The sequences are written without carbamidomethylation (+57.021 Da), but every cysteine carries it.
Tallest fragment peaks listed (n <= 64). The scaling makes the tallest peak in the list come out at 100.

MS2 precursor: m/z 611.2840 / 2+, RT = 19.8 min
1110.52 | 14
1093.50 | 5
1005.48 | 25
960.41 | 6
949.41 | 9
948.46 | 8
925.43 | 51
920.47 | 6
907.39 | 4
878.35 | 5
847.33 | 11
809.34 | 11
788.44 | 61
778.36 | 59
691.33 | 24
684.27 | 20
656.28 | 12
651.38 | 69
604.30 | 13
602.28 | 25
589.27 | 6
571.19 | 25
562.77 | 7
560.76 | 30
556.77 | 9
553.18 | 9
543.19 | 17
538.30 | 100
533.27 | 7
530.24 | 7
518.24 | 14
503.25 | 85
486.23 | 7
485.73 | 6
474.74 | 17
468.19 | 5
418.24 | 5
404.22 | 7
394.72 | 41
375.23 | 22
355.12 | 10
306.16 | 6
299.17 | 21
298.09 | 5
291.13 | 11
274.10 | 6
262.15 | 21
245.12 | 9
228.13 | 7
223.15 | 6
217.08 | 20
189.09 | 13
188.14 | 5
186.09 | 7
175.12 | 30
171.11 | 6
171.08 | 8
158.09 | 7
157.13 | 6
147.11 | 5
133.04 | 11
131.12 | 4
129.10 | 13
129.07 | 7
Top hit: TDGCHIYLSR [probable]
Theoretical neutral mass: 1220.5608 Da; Precursor mass error: -6.0 ppm; Matched intensity: 62%; Bonds covered: 9 of 9; Protein's organism: Caenorhabditis elegans; Observed mass: 1220.553 Da; Order not shown by the fragments: none
Peaks accounted for: {"175.12": "y1", "262.15": "y2", "375.23": "y3", "538.30": "y4", "651.38": "y5", "788.44": "y6", "394.72": "y6^2", "948.46": "y7", "474.74": "y7^2", "1005.48": "y8", "503.25": "y8^2", "560.76": "y9^2", "217.08": "b2", "274.10": "b3", "571.19": "b5", "684.27": "b6", "847.33": "b7", "158.09": "y1-17", "245.12": "y2-17", "553.18": "b5-18", "189.09": "a2", "656.28": "a6", "602.28": "precursor-18^2", "298.09": "int(CH)", "355.12": "int(GCH)", "133.04": "imm C(cam)"}

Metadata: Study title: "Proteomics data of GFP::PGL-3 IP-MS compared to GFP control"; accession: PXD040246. Sample organism: Caenorhabditis elegans. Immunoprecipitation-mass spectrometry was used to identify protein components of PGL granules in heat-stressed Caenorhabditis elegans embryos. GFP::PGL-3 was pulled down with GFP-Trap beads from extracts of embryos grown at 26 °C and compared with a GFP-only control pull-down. Protease for the digest: trypsin. The peptide ions were fragmented by HCD; the mass spectrometer was Orbitrap Exploris 480.